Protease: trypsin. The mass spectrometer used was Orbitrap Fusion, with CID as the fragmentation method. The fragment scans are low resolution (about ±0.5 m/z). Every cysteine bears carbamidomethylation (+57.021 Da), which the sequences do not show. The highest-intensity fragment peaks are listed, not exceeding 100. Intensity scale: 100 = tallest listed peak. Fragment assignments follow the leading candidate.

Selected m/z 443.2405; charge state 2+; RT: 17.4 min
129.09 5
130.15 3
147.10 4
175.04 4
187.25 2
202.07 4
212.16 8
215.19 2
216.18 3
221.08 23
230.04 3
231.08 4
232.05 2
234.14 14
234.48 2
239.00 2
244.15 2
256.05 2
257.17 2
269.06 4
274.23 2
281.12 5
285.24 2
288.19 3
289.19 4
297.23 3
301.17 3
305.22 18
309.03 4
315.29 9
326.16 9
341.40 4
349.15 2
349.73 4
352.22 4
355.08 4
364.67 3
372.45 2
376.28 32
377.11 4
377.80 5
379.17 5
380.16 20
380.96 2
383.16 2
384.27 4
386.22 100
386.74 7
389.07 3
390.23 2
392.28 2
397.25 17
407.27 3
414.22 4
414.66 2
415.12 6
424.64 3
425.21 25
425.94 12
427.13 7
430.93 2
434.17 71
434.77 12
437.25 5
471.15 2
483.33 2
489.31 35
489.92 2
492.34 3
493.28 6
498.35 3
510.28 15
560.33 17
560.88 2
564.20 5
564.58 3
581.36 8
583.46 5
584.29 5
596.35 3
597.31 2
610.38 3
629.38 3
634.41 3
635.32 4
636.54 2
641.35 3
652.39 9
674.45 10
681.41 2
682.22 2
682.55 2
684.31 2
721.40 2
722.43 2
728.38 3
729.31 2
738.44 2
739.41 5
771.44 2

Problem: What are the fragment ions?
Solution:
| m/z | ion |
|---|---|
| 147.10 | y1 |
| 234.14 | y2 |
| 305.22 | y3 |
| 376.28 | y4 |
| 489.31 | y5 |
| 560.33 | y6 |
| 674.45 | y7 |
| 771.44 | y8 |
| 386.22 | y8^2 |
| 212.16 | b3 |
| 326.16 | b4 |
| 397.25 | b5 |
| 510.28 | b6 |
| 581.36 | b7 |
| 652.39 | b8 |
| 739.41 | b9 |
| 129.09 | y1-H2O |
| 216.18 | y2-H2O |
| 288.19 | y3-NH3 |
| 379.17 | b5-H2O |
| 380.16 | b5-NH3 |
| 492.34 | b6-H2O |
| 493.28 | b6-NH3 |
| 634.41 | b8-H2O |
| 635.32 | b8-NH3 |
| 721.40 | b9-H2O |
| 722.43 | b9-NH3 |
| 434.17 | p-H2O^2 |
| 377.11 | y4 iso1 |
| 380.96 | b5-NH3 iso1 |

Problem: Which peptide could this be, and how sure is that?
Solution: GGPNALAASK, probability 0.99